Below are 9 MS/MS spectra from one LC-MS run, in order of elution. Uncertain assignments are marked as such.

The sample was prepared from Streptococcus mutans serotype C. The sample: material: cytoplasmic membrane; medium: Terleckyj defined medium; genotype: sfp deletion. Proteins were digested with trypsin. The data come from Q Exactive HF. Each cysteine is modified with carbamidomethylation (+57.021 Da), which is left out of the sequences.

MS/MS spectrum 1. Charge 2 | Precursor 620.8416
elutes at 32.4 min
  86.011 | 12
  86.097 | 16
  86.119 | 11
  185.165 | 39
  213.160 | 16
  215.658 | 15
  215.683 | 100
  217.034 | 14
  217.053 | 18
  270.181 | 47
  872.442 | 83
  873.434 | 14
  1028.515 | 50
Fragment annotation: 872.442: y10 | 1028.515: y12 | 270.181: b3 | 185.165: a2 | 86.097: imm. L/I | 213.160: b2
Possible identities:
1. VIGVGGGGGNAINR: 60%

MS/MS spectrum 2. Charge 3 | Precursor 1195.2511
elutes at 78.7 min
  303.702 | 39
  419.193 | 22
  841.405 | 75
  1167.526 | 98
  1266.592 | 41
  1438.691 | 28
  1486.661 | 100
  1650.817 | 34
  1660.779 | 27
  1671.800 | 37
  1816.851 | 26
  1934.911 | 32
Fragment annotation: 1486.661: y13 | 1167.526: y10 | 841.405: y8 | 1266.592: y11 | 1671.800: y15 | 1650.817: b17 | 1438.691: b15 | 419.193: int. VFDG
Possible identities:
1. SLVNPNHGTSSSVTGLVFDGKGYVYYSTSGYQAK: 60%

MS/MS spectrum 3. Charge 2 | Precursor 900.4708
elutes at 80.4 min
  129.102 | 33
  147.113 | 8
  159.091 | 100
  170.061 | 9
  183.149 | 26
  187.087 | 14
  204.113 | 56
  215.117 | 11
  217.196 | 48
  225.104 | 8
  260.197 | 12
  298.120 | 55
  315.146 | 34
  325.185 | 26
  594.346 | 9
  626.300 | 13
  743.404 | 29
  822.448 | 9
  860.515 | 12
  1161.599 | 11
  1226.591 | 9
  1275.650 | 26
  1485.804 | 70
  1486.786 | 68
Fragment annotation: 159.091: imm. W | 1485.804: y12 | 298.120: b2-NH3 | 315.146: b2 | 129.102: y1-H2O | 743.404: y12++ | 325.185: int. PIN | 1275.650: y10 | 626.300: int. PINWD | 260.197: y2 | 860.515: y7 | 147.113: y1
Possible identities:
1. WQPINWDLKETELK: 90%

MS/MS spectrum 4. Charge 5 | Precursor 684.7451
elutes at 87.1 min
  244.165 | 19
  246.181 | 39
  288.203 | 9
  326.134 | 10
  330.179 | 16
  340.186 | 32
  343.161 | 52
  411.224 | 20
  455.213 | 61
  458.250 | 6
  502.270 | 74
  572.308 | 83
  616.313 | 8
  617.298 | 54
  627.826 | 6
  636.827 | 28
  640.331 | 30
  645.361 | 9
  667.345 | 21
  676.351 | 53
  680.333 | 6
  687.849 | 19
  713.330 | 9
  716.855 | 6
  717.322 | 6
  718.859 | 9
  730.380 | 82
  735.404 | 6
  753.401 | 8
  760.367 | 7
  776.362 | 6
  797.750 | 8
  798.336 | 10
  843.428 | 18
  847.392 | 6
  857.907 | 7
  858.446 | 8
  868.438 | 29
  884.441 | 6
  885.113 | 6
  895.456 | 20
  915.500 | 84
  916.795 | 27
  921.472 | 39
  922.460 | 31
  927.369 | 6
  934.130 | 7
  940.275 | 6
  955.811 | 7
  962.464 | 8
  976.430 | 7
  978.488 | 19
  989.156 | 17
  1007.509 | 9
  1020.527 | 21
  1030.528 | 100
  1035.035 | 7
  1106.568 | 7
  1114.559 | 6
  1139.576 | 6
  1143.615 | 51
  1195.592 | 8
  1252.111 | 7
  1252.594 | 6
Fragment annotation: 343.161: b3 | 246.181: y2 | 916.795: y24+++ | 978.488: y17++ | 326.134: b3-NH3 | 718.859: y13++ | 645.361: y6 | 616.313: y11-NH3++ | 857.907: y15++ | 1035.035: y18++ | 884.441: y23+++ | 776.362: y14++
Possible identities:
1. INDLTDPNM[+15.9949]LAHLLKYDSTQGRFDGNVEVK: 90%

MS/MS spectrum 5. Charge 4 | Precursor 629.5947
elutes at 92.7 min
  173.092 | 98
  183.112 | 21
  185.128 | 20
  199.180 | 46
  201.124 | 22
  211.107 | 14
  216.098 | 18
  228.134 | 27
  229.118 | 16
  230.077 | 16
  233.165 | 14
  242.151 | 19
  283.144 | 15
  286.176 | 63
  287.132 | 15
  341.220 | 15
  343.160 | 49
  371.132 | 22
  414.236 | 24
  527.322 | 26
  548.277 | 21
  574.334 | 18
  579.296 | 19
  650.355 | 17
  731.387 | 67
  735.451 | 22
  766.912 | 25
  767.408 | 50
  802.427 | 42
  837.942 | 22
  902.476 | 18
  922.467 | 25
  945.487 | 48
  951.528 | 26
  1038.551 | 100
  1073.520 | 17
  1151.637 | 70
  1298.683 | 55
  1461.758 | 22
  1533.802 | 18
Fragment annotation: 1038.551: y9 | 173.092: b2 | 1151.637: y10 | 731.387: y12++ | 286.176: b3 | 945.487: y18++ | 802.427: y14++ | 228.134: int. GAV | 527.322: b6 | 951.528: y8 | 766.912: y13++ | 837.942: y15++ | 735.451: y6 | 201.124: int. LS | 1461.758: y12 | 183.112: int. LS-H2O | 185.128: int. AI | 242.151: int. IGA | 216.098: int. SGA | 287.132: int. SGAA | 341.220: int. IGAV
Possible identities:
1. TAIIGAVSGAAAAYFLSTDKGKQFK: 99%

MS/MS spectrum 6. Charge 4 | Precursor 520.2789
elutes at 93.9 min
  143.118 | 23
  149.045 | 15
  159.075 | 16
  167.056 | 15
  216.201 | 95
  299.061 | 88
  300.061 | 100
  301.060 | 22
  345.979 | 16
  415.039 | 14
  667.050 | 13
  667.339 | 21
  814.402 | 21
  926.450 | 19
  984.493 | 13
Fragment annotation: 667.339: y5 | 814.402: y6 | 159.075: b2
Possible identities:
1. ASGLFDKLYVGLFYNKDK: 60%

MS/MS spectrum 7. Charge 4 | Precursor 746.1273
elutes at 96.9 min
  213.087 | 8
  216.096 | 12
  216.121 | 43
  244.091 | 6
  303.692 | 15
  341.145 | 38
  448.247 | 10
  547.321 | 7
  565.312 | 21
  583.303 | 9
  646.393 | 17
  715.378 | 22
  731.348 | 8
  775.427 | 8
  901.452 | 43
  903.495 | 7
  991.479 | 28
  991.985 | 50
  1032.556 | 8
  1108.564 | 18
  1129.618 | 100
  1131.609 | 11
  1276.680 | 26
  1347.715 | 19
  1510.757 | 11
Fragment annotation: 1129.618: y10 | 991.985: y17++ iso1 | 901.452: b8 | 341.145: int. PDQ | 991.479: y17++ | 1276.680: y11 | 715.378: b7 | 565.312: y10++ | 1347.715: y12 | 646.393: y6 | 216.096: int. DQ-CO | 1510.757: y13 | 448.247: y4 | 583.303: int. PEKEV | 1032.556: y9 | 775.427: y7 | 213.087: int. PD | 547.321: y5 | 244.091: int. DQ
Possible identities:
1. GIKVMADWVPDQMYAFPEKEVVTATR: 90%

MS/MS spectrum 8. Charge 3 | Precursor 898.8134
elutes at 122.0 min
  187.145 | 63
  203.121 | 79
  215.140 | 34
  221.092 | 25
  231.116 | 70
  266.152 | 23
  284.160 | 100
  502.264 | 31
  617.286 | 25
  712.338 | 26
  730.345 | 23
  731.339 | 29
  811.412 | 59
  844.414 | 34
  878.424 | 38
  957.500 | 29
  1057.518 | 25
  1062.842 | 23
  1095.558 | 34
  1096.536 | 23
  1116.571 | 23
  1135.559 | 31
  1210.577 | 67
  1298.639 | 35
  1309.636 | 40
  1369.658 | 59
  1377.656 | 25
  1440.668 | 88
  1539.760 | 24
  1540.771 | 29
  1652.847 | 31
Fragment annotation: 284.160: b3-H2O | 1440.668: y13 | 1210.577: y11 | 811.412: y7 | 1309.636: y12 | 1095.558: y10 | 1652.847: y15 | 1540.771: y14 iso1 | 712.338: y6 | 1539.760: y14
Possible identities:
1. LSTIQSADLILVMVDGNIVEQGNHK: 90%

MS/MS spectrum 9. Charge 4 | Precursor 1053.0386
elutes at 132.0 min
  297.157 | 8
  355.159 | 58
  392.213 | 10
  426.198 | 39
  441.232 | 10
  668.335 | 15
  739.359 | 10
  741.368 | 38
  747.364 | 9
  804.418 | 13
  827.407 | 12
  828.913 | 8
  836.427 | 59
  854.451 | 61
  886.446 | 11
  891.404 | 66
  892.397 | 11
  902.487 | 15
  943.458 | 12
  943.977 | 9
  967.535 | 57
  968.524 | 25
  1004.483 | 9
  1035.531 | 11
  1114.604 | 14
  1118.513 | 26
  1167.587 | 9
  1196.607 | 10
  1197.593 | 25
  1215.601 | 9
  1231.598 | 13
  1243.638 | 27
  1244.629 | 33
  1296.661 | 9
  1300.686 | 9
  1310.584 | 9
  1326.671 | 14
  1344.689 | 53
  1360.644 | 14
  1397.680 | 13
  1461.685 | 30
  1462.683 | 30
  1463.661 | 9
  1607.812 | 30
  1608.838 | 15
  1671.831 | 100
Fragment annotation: 1671.831: y16 | 891.404: y9 | 854.451: b8 | 836.427: y16++ | 355.159: int. PQE | 967.535: b9 | 1344.689: b12 | 426.198: int. PQEA | 741.368: b7 | 1462.683: y14 iso1 | 1461.685: y14 | 1243.638: b11 | 1118.513: y11 | 1114.604: b10 | 1360.644: y13 | 1326.671: b12-H2O | 804.418: y16-CH4SO++ | 1231.598: y12 | 827.407: y16-H2O++ | 392.213: y4 | 441.232: int. PITE | 1296.661: y13-CH4SO | 1004.483: y10
Possible identities:
1. FGNTHALILFETPQEALEAIEGGVPITELNIGSM[+15.9949]AHSTGK: 90%